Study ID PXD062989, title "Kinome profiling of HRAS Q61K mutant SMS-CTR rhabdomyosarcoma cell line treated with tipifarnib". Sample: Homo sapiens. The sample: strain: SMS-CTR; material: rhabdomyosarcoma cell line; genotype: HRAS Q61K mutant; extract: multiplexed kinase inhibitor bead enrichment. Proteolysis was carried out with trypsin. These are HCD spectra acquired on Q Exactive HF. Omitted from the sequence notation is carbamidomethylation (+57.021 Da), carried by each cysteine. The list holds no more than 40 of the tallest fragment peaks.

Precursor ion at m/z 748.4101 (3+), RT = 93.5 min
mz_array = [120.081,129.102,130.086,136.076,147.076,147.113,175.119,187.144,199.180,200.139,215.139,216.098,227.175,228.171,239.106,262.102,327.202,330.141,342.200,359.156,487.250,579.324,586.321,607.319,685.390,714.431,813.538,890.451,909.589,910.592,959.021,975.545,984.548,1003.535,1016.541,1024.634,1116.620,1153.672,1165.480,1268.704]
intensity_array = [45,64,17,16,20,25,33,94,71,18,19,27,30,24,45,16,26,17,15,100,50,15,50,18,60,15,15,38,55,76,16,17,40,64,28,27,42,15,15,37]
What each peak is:
m/z 147.076: y1
m/z 262.102: y2
m/z 359.156: y3
m/z 487.250: y4
m/z 586.321: y5
m/z 685.390: y6
m/z 227.175: b2
m/z 607.319: b5
m/z 890.451: b7
m/z 1003.535: b8
m/z 1116.620: b9
m/z 199.180: a2
m/z 579.324: a5
m/z 975.545: a8
m/z 327.202: internal NLV
m/z 330.141: internal SQN
Ranked matches:
- LLQDHPWLLSQNLVVKPDQ (prob. 99%)
PTMs: none | Molecular formula: C103H163N27O29 | Error: -1.1 ppm | Intensity explained: 45% | Source protein: ATP-citrate synthase (ACLY, P53396) | Residues: 43-61